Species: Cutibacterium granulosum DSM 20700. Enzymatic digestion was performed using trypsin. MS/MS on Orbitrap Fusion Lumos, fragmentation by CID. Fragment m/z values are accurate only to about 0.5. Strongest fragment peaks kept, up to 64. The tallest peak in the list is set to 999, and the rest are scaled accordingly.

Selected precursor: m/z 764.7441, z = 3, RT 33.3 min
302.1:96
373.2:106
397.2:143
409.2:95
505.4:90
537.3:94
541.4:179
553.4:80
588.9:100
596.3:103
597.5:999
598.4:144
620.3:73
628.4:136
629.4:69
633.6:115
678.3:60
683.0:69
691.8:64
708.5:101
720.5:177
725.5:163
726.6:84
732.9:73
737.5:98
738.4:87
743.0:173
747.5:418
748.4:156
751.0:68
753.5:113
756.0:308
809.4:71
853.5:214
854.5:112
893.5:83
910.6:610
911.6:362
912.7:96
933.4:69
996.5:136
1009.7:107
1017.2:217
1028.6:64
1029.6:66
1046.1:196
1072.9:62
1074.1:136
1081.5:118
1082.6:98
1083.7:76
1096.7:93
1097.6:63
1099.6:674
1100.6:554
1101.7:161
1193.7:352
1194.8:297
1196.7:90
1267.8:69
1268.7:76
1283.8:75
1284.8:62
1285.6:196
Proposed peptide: MAVVARPESSAPSVGQQSIHLK
Chance of being right: 99%
Could also be: none
Calculated monoisotopic mass: 2291.2056 Da | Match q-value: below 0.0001 | Source protein: Alpha-ketoglutarate decarboxylase (kgd, U1F1W3) | Measured neutral mass: 2291.210 Da | Order not fixed by the main ion series: A2-V3, V4-R6, P7-S10, Q16-I19, L21-K22
Fragment assignments:
| m/z | ion |
|---|---|
| 397.2 | y(3)+ |
| 853.5 | y(7)+ |
| 910.6 | y(8)+ |
| 1009.7 | y(9)+ |
| 505.4 | y(9)++ |
| 1096.7 | y(10)+ |
| 1193.7 | y(11)+ |
| 996.5 | y(19)++ |
| 1081.5 | y(21)++ |
| 302.1 | b(3)+ |
| 628.4 | b(6)+ |
| 1028.6 | b(10)+ |
| 1099.6 | b(11)+ |
| 1196.7 | b(12)+ |
| 1283.8 | b(13)+ |
| 720.5 | b(15)++ |
| 1017.2 | b(20)++ |
| 893.5 | y(8)-NH3+ |
| 541.4 | b(11)-H2O++ |
| 683.0 | b(14)-H2O++ |
| 597.5 | y(11)++ or y(5)+ |
| 708.5 | b(7)-NH3+ or y(6)-NH3+ |
| 725.5 | y(6)+ or b(7)+ |
| 629.4 | b(6)+ 13C |
| 911.6 | y(8)+ 13C |
| 1097.6 | y(10)+ 13C |
| 1100.6 | b(11)+ 13C |
| 1194.8 | y(11)+ 13C |
| 1284.8 | b(13)+ 13C |